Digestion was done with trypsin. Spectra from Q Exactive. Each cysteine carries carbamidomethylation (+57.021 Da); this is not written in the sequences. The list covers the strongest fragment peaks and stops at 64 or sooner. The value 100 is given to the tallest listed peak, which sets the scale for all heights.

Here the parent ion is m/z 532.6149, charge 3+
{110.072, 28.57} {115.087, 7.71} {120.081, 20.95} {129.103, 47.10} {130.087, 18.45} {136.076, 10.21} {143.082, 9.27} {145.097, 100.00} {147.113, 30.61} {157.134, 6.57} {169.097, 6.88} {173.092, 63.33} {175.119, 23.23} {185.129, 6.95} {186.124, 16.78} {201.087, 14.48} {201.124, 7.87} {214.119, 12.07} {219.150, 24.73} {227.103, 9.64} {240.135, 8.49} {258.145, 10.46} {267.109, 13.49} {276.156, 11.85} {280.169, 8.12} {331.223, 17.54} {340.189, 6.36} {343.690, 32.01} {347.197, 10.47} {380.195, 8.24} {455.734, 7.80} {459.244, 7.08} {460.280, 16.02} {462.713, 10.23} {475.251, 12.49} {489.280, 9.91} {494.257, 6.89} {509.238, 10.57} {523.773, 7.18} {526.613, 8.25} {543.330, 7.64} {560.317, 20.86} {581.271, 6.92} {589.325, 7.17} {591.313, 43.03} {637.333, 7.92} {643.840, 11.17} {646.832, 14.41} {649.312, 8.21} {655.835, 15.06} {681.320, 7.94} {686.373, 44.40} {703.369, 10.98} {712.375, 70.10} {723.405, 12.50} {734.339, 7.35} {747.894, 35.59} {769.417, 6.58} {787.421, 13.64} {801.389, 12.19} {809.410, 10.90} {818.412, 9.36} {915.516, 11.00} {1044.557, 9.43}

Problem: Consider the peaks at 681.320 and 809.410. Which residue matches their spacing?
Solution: The two peaks differ by 128.090; this matches lysine (K), residue mass 128.095.

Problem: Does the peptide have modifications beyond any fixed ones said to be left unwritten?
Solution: Modifications to report: none.

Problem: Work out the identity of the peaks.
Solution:
147.113,y(1) +K
276.156,y(2) +E
347.197,y(3) +A
460.280,y(4) +L
589.325,y(5) +E
686.373,y(6) +P
343.690,y(6)++
787.421,y(7) +T
915.516,y(8) +K
1044.557,y(9) +E
591.313,y(10)++ +H
655.835,y(11)++ +E
712.375,y(12)++ +L
475.251,y(12)+++
747.894,y(13)++ +A
173.092,b(2) +TA
681.320,b(6)
809.410,b(7) +K
455.734,b(8)++ +T
129.103,y(1)-H2O
130.087,y(1)-NH3
258.145,y(2)-H2O
769.417,y(7)-H2O
646.832,y(11)-H2O++
703.369,y(12)-H2O++
145.097,a(2)
526.613,prec-H2O+++
157.134,internal-AL-CO
185.129,internal-AL
201.087,internal-AE
227.103,internal-PE
267.109,internal-EH
340.189,internal-PEL
380.195,internal-LEH
509.238,internal-LEHE
110.072,Imm-H

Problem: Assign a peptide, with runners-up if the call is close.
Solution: TALEHEKTPELAEK, 99%